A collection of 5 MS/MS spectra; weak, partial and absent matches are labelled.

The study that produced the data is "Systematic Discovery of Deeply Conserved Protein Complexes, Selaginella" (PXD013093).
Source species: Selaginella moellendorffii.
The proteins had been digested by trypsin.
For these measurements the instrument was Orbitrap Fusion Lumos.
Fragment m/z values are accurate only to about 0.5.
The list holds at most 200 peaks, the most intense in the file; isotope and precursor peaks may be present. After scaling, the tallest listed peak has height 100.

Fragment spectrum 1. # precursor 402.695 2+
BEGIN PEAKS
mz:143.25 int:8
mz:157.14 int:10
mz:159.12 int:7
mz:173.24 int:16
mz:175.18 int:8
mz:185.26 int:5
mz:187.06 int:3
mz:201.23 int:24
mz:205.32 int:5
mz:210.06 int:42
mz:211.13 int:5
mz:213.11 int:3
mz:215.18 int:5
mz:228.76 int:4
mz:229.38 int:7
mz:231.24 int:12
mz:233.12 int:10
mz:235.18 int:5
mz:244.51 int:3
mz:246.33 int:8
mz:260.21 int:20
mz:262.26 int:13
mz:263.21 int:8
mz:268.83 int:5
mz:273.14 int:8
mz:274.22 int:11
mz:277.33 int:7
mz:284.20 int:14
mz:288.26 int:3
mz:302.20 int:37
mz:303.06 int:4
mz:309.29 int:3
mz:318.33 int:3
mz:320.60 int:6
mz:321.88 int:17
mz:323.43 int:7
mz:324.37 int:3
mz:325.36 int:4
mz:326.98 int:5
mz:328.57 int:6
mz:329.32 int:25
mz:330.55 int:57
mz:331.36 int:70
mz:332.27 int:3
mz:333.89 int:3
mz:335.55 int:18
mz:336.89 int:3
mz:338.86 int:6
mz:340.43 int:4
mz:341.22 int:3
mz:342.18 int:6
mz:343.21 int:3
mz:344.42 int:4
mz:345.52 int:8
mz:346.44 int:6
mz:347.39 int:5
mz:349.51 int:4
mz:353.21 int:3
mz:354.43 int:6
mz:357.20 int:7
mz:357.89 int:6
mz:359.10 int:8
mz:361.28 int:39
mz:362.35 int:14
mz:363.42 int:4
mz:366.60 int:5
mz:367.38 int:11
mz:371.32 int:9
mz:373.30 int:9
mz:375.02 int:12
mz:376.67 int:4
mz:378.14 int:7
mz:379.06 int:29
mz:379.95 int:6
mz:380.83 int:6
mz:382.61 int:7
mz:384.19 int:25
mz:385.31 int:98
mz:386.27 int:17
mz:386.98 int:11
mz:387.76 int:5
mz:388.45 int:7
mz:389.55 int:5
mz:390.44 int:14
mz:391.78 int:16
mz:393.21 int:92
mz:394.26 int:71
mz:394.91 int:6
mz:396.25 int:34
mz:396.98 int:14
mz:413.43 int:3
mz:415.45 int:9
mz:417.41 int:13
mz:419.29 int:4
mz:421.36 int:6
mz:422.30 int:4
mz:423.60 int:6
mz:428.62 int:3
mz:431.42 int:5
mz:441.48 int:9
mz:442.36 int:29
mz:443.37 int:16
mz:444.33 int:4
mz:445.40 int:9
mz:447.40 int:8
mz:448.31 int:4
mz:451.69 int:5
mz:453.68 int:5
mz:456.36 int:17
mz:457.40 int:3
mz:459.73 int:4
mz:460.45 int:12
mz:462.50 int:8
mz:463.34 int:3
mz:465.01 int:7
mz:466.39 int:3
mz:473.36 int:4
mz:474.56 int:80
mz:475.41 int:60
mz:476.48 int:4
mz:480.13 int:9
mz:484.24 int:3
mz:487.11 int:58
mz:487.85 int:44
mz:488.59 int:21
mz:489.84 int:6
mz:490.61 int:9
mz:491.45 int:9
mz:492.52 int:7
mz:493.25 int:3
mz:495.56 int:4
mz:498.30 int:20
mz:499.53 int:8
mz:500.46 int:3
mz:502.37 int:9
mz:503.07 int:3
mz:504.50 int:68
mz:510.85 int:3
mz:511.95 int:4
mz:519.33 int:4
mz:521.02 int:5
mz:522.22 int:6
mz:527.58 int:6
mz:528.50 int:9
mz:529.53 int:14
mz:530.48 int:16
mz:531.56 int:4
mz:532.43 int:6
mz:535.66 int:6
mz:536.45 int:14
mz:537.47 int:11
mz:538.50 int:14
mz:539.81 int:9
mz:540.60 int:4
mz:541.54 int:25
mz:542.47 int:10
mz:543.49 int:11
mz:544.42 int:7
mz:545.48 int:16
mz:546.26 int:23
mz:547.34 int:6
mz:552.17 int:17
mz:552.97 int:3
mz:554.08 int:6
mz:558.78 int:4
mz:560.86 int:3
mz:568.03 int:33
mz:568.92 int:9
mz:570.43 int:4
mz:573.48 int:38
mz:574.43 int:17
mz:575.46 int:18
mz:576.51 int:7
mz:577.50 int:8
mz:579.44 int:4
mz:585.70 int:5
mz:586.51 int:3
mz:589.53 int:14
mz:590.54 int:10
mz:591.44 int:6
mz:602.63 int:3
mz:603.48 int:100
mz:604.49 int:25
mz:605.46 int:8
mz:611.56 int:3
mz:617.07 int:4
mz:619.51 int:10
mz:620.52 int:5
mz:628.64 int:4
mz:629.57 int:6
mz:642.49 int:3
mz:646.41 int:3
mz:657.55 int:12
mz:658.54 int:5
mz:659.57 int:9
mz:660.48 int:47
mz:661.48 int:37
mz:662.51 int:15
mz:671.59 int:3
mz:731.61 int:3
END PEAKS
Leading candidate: no confident match

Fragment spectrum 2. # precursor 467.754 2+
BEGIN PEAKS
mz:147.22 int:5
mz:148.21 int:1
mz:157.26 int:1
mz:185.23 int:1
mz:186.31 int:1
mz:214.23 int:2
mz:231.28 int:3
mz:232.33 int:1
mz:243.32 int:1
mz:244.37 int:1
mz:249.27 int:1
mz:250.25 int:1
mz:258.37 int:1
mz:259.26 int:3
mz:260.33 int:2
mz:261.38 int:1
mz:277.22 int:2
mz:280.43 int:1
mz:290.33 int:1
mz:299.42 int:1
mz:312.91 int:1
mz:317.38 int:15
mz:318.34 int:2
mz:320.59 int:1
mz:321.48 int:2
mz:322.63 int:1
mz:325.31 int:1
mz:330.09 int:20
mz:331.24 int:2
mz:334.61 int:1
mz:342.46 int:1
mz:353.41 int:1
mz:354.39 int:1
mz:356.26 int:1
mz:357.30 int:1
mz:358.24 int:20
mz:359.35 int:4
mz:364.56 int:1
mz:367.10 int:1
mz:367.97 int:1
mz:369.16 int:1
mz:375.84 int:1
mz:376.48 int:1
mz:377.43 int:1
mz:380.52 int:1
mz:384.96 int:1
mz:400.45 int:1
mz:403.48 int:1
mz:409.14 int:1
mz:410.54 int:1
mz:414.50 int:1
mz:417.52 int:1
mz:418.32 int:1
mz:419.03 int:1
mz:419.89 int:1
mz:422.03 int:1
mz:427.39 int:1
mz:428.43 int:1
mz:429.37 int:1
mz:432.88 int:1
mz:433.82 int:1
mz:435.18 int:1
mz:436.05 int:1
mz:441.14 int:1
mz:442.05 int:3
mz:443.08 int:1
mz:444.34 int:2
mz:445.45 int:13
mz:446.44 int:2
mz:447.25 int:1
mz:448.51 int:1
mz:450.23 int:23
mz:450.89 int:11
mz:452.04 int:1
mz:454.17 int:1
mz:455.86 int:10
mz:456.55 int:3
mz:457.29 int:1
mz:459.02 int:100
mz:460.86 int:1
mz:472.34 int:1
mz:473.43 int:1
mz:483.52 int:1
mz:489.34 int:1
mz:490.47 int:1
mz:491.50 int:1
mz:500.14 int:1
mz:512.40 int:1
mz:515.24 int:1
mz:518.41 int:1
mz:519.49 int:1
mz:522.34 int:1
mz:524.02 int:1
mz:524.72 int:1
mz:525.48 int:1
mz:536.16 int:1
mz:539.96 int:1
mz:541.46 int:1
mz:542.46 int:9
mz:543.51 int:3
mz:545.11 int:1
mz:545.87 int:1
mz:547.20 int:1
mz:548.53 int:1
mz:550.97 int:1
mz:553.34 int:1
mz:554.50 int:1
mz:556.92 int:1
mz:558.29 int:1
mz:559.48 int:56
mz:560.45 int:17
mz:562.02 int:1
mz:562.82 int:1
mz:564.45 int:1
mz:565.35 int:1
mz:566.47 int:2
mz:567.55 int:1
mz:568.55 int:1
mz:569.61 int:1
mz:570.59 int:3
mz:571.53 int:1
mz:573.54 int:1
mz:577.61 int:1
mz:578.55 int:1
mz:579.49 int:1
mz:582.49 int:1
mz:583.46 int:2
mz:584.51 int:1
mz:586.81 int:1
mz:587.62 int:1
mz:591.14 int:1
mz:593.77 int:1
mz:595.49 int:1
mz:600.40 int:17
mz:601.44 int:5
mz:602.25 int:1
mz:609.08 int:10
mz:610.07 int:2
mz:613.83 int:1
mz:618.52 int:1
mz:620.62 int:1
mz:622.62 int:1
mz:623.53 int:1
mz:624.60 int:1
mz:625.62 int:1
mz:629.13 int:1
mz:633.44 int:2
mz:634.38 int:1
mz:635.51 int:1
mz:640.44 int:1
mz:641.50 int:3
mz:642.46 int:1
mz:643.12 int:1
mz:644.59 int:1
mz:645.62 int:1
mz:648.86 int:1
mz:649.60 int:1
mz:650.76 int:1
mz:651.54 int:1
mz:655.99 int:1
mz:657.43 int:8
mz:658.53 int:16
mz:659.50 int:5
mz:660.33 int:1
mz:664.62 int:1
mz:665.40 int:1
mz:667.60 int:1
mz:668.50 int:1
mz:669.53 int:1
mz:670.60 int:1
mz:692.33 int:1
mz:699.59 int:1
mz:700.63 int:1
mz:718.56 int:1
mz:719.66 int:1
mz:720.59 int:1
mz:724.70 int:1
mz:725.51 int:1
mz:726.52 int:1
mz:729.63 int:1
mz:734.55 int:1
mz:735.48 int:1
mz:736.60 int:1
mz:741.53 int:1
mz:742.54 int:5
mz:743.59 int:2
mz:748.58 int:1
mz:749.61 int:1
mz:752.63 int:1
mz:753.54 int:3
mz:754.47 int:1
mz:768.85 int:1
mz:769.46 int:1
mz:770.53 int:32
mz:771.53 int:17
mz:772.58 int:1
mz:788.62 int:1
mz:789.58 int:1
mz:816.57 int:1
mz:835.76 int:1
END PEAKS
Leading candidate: EFVNQGIK
Estimated probability: 0.98
Matched peaks:
147.22  y1
259.26  b2-H2O
260.33  y2
277.22  b2
317.38  y3
330.09  y6++
358.24  b3-H2O
359.35  b3-H2O iso1
445.45  y4
446.44  y4 iso1
459.02  precursor-H2O++
542.46  y5-NH3
543.51  y5-NH3 iso1
559.48  y5
560.45  y5 iso1
600.40  b5-H2O
641.50  y6-NH3
642.46  y6-NH3 iso1
657.43  b6-H2O
658.53  y6
659.50  y6 iso1
770.53  b7-H2O

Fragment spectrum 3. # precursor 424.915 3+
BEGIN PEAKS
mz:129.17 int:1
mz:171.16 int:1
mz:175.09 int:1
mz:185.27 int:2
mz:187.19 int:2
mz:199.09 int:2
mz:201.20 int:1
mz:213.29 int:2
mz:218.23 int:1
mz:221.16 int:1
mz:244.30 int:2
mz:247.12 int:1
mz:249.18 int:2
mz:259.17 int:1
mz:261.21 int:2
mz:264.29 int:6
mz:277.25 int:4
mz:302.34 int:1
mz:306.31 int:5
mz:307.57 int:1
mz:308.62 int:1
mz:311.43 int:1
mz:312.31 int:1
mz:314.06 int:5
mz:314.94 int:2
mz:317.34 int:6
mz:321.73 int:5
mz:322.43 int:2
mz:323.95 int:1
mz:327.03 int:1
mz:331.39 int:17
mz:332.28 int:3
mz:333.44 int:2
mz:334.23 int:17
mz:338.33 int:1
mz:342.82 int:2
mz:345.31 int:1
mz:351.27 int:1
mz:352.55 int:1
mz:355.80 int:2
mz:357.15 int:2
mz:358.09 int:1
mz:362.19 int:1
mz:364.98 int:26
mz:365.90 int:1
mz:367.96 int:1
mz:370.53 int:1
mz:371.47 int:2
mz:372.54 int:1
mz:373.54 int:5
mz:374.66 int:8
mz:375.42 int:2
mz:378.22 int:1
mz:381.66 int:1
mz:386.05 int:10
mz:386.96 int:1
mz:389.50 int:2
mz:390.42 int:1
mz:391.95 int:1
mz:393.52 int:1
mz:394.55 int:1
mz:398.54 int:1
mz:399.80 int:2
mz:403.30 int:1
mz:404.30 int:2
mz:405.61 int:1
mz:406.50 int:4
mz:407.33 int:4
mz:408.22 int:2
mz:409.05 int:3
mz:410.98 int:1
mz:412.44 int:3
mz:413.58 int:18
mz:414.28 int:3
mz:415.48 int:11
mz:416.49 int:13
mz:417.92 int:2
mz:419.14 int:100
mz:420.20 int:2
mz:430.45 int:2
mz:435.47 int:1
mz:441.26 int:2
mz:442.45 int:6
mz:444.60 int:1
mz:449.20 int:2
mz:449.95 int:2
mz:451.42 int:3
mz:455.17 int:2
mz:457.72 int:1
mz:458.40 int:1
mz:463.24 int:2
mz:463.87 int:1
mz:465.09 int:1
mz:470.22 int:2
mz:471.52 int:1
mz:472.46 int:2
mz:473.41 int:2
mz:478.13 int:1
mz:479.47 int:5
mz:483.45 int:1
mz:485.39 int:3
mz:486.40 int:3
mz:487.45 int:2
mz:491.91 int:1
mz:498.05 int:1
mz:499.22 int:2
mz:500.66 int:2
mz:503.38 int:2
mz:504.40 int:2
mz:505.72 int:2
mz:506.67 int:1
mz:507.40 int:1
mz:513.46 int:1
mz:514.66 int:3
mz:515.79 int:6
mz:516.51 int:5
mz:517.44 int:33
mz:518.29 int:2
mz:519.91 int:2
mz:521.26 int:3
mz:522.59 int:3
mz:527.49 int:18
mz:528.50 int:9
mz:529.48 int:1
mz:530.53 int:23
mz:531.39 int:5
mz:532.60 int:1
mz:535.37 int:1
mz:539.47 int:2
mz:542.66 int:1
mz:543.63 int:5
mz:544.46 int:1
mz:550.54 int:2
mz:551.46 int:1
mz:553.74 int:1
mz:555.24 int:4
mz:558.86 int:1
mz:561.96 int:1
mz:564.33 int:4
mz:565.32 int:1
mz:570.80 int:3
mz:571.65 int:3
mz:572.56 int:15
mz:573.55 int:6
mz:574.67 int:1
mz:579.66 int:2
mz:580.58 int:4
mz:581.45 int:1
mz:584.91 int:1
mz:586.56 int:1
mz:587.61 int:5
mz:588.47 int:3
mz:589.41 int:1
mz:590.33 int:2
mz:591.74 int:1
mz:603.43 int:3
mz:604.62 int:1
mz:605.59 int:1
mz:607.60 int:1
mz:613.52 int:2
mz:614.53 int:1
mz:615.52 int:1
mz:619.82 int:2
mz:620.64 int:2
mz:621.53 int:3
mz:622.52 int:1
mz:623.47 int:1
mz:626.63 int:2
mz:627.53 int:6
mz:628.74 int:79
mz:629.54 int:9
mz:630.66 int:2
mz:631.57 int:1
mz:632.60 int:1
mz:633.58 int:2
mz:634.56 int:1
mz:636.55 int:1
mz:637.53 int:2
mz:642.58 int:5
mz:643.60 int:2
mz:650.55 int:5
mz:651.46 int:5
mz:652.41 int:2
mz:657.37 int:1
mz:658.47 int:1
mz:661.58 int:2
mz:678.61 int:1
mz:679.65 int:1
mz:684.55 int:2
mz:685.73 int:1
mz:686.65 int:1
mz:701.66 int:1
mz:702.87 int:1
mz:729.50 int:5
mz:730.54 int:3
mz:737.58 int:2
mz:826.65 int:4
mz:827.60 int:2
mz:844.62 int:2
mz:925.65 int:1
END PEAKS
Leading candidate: QNFLKDPVLAK
Estimated probability: 0.98
Matched peaks:
331.39  y3
364.98  b6-H2O++
386.05  y7++
413.58  b7-H2O++ or b7-NH3++
419.14  precursor-H2O+++
527.49  y5
572.56  y10++

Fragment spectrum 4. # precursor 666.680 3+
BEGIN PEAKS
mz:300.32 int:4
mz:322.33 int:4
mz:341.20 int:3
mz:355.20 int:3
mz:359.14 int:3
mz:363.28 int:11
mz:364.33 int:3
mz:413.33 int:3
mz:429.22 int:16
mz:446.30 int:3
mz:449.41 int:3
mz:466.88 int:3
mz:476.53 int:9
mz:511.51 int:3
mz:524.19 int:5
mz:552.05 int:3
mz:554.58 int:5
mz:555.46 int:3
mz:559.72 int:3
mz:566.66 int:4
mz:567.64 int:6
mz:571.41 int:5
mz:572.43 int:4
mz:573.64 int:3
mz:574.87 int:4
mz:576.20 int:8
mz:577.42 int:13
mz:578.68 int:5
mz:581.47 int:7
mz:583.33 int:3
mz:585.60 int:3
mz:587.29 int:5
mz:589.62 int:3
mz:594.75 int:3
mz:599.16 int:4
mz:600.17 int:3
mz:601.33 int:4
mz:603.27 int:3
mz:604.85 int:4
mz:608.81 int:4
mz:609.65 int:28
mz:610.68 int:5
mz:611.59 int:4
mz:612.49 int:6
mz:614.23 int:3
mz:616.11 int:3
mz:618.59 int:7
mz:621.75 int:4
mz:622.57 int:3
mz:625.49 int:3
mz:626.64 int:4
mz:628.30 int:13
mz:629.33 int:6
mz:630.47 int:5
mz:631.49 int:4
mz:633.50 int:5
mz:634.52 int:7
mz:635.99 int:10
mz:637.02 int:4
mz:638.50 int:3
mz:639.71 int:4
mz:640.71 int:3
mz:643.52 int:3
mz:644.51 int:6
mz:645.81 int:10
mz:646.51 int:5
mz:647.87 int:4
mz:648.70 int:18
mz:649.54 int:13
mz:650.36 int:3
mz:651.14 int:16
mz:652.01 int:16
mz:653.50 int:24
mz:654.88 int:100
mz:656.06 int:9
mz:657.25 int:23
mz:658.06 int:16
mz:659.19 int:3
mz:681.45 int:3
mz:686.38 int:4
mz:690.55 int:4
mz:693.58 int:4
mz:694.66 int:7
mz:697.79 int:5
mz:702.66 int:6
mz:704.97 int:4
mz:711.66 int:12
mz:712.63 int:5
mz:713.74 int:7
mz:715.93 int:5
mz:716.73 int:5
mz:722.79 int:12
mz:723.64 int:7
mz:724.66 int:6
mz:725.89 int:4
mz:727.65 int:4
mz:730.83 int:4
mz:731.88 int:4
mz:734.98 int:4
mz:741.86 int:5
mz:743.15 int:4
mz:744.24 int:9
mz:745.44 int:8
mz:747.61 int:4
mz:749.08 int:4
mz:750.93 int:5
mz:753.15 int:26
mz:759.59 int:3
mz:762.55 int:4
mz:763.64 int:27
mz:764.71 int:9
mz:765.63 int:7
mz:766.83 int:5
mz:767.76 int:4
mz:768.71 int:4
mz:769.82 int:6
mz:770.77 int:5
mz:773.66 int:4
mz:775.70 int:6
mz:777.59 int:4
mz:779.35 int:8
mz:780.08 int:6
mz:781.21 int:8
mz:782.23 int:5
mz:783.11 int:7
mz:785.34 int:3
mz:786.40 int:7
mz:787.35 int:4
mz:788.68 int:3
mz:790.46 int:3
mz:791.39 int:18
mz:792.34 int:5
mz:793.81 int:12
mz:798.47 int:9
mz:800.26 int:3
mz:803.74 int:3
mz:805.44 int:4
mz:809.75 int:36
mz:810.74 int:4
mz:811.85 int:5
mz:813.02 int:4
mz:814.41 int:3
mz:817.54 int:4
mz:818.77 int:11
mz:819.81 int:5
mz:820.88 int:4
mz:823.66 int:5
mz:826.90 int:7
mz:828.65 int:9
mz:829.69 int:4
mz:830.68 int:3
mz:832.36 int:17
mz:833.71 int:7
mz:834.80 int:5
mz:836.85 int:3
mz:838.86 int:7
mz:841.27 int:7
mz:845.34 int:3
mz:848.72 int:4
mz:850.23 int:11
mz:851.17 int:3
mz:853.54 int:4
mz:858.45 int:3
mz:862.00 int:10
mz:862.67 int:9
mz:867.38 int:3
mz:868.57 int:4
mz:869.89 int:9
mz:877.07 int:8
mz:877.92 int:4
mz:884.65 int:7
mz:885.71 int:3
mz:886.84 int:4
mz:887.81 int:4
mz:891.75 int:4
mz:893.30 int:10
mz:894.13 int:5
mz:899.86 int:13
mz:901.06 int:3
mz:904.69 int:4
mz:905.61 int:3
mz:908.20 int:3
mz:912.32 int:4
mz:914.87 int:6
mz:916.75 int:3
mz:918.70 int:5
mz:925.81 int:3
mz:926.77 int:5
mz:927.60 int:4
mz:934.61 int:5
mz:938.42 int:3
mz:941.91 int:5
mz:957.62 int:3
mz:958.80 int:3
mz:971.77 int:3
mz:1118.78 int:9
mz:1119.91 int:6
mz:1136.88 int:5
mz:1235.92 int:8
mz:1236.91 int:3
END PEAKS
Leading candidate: IWIYSGDVDSVVSTLSTR
Estimated probability: 0.55
Matched peaks:
300.32  b2
363.28  y3
364.33  y3 iso1
413.33  b3
476.53  y4
577.42  y5
609.65  b11-H2O++
711.66  b13++
753.15  b14-H2O++
763.64  y7
764.71  y7 iso1
793.81  y15++
809.75  b15-H2O++
818.77  b15++
850.23  y16++
862.00  b16++
862.67  y8

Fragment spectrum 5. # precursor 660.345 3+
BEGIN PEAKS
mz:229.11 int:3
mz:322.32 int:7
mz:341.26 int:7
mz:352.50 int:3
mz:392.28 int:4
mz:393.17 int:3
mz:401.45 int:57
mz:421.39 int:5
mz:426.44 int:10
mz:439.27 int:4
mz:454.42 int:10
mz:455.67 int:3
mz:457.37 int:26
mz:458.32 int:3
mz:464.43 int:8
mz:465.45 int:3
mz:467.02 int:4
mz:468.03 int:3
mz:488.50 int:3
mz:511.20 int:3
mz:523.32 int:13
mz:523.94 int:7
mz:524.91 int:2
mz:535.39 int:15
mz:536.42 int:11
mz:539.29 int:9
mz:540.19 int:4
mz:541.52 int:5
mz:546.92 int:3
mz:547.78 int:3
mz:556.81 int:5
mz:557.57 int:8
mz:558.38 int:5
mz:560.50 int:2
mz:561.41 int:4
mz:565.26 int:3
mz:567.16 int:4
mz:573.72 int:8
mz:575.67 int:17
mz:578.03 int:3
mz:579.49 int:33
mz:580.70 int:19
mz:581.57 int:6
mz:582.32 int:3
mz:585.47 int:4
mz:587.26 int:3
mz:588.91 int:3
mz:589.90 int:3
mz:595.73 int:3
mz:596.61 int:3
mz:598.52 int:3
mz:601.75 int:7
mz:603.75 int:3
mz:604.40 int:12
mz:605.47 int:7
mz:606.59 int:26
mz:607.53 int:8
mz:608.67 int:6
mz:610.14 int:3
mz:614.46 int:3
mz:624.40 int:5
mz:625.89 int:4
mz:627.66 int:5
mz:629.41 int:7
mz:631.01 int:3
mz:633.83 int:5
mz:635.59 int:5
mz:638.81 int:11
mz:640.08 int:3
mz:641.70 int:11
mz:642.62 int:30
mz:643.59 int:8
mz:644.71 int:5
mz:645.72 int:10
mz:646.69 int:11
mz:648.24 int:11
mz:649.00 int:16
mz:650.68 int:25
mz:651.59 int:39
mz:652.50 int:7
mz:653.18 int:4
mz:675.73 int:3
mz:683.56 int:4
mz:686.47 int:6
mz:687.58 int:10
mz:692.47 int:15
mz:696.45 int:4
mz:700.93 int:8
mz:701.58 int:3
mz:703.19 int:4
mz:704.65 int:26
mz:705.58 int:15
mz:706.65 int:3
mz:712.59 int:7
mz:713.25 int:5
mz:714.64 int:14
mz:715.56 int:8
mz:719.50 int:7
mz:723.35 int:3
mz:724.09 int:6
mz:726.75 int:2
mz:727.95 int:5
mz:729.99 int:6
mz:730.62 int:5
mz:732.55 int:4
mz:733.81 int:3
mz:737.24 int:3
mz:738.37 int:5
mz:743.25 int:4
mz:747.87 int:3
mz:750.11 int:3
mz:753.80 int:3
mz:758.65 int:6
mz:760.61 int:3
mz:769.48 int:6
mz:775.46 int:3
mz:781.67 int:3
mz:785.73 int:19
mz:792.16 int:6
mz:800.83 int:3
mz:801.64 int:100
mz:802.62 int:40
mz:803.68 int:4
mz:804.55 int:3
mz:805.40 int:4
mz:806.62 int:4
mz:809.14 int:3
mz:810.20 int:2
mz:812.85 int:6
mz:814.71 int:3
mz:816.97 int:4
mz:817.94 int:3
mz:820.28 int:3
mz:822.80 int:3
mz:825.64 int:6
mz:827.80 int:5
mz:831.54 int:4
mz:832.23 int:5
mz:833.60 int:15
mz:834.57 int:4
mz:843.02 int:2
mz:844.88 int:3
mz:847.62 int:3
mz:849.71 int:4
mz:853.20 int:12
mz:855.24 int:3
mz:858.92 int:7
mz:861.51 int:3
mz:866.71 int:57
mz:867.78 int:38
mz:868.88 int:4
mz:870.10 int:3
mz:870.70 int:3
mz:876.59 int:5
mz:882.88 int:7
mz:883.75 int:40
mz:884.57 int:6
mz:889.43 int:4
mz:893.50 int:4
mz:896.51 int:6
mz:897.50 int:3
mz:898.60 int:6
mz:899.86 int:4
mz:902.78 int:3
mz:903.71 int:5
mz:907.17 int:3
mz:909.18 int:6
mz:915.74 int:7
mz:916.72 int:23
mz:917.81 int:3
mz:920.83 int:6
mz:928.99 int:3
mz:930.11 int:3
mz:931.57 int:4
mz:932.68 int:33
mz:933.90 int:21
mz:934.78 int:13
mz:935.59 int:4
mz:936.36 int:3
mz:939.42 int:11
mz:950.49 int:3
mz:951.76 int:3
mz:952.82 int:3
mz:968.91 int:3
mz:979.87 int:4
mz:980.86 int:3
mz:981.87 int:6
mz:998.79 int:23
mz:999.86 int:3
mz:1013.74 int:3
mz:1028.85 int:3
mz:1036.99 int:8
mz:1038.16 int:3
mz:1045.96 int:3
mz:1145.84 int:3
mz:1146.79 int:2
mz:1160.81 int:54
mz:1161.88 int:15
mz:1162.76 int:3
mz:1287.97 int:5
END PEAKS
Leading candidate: unknown